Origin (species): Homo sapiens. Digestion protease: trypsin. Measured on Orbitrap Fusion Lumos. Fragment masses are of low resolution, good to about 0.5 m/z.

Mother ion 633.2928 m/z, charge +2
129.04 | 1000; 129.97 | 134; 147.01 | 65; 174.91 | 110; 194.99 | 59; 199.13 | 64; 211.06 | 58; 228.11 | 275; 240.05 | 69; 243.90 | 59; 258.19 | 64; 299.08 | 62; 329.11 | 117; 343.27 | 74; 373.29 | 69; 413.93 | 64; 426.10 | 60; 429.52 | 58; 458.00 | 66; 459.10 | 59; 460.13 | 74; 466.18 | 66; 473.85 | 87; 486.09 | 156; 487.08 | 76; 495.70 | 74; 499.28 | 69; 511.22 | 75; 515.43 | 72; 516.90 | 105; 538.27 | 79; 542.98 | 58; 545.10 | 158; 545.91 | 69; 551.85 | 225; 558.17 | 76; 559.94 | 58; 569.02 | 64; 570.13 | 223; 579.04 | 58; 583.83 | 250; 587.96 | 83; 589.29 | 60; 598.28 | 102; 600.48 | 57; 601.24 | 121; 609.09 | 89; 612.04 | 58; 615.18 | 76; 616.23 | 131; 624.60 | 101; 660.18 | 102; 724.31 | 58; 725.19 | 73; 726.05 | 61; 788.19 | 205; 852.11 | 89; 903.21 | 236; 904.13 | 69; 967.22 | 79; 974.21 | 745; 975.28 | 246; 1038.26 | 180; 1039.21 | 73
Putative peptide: VKADQDSEAM(+15.99)R
ID confidence: almost certain
Modifications: oxidation on M10; Chemical formula: C49H84N16O21S; Calculated mass: 1264.5718 Da; Precursor error: -0.6 ppm; Backbone bonds with an ion: 7 of 10; From protein: Talin-2 (TLN2, Q9Y4G6); Residues the ladder does not order: S7-M10
Peak labels: 174.91 -> y1, 211.06 -> b2-NH3, 228.11 -> b2, 299.08 -> b3, 329.11 -> b6++, 413.93 -> b4, 583.83 -> y10++, 609.09 -> y5, 724.31 -> y6, 852.11 -> y7, 967.22 -> y8, 1038.26 -> y9, 1039.21 -> y9 iso1